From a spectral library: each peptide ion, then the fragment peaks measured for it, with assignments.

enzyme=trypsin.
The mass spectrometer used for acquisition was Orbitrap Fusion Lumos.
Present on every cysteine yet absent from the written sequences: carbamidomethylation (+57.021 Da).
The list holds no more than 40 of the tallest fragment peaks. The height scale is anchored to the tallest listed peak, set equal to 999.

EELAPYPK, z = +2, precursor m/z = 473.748
(102.055; 62)[a1] (129.065; 32)
(129.102; 67)[y1-H2O] (130.086; 21)[y1-NH3]
(136.075; 25)[imm. Y] (141.102; 19)[internal AP-CO]
(147.113; 74)[y1] (157.133; 60)[internal LA-CO]
(167.081; 37) (169.097; 29)[internal AP]
(175.119; 33) (178.214; 19)
(185.127; 35)[internal LA] (195.076; 81)
(197.128; 18) (213.087; 83)
(215.139; 39)[internal EL-CO] (226.154; 140)[y2-H2O]
(231.097; 180)[a2] (233.128; 127)[internal PY-CO]
(241.081; 137)[b2-H2O] (243.133; 28)[internal EL]
(244.165; 999)[y2] (259.092; 122)[b2]
(261.093; 18) (261.122; 77)[internal PY]
(326.170; 78) (332.158; 24)[internal APY]
(336.155; 24) (354.165; 287)[b3-H2O]
(376.192; 30) (407.229; 141)[y3]
(425.202; 31)[b4-H2O] (491.222; 39)
(504.280; 656)[y4] (557.309; 20)
(575.318; 340)[y5] (604.303; 50)
(688.399; 197)[y6] (703.373; 40)
Estimated confidence: 99%

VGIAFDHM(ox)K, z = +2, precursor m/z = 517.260
(101.071; 92) (102.055; 70)
(110.071; 65)[imm. H] (120.080; 247)[imm. F]
(129.102; 169)[a2] (143.117; 268)[internal GI-CO]
(147.112; 102)[y1] (148.150; 134)
(148.160; 68) (157.096; 126)[b2]
(171.113; 107)[internal GI] (177.103; 114)
(217.955; 83) (242.152; 102)[internal GIA]
(270.182; 108)[b3] (271.756; 73)
(294.148; 130)[y2] (341.146; 95)
(342.127; 155) (359.157; 91)
(367.207; 85)[y3-CH4SO] (431.206; 189)[y3]
(467.726; 132)[y8 2+] (481.201; 82)
(482.234; 88)[y4-CH4SO] (546.232; 135)[y4]
(570.971; 84) (641.291; 99)
(693.303; 307)[y5] (700.342; 668)[y6-CH4SO]
(720.343; 84) (764.340; 999)[y6]
(863.319; 93) (870.443; 120)[y8-CH4SO]
(871.440; 147) (934.441; 230)[y8]
(934.685; 99)
Estimated confidence: 99%

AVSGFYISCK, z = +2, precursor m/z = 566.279
(104.053; 105) (120.081; 157)[imm. F]
(129.102; 92)[y1-H2O] (136.076; 107)[imm. Y]
(143.118; 855)[a2] (147.112; 92)[y1]
(171.112; 293)[b2] (173.128; 64)
(196.144; 87) (197.128; 106)
(199.107; 39) (214.155; 120)
(224.139; 54) (234.144; 141)
(242.148; 52) (258.146; 40)[b3]
(260.106; 55) (292.128; 131)[internal SGF]
(307.144; 143)[y2] (356.162; 43)
(394.174; 442)[y3] (397.208; 58)
(427.193; 62) (455.191; 131)[internal SGFY]
(507.260; 192)[y4] (544.275; 40)
(568.275; 45) (631.306; 138)
(670.319; 323)[y5] (717.345; 34)
(742.337; 78) (759.366; 110)
(817.388; 95)[y6] (818.407; 43)
(874.406; 197)[y7] (890.403; 197)
(930.499; 87) (961.441; 999)[y8]
(1113.535; 281) (1131.620; 94)
Estimated confidence: 99%

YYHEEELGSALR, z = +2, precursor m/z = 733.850
(110.071; 298)[imm. H] (136.076; 129)[imm. Y]
(138.066; 15) (175.119; 83)[y1]
(239.113; 51)[internal HE-CO] (249.098; 28)[internal HE-H2O]
(267.108; 140)[internal HE] (271.173; 22)[y2-NH3]
(273.134; 15)[internal YH-CO] (299.139; 124)[a2]
(301.129; 64)[internal YH] (378.141; 27)[internal HEE-H2O]
(391.232; 55) (396.153; 24)[internal HEE]
(420.202; 20) (430.171; 20)[internal YHE]
(446.181; 70)[b3-H2O] (446.271; 19)[y4]
(464.192; 205)[b3] (503.294; 120)[y5]
(525.193; 33)[internal HEEE] (593.234; 39)[b4]
(616.376; 133)[y6] (638.278; 16)
(722.278; 24)[b5] (745.419; 175)[y7]
(851.317; 15)[b6] (856.448; 46)[y8-H2O]
(874.461; 443)[y8] (985.493; 80)[y9-H2O]
(1003.503; 653)[y9] (1104.540; 74)
(1122.551; 51)[y10-H2O] (1140.562; 999)[y10]
(1268.591; 31) (1285.613; 19)[y11-H2O]
(1303.624; 89)[y11] (1431.656; 42)
(1448.675; 44) (1466.695; 287)[p]
Estimated confidence: 99%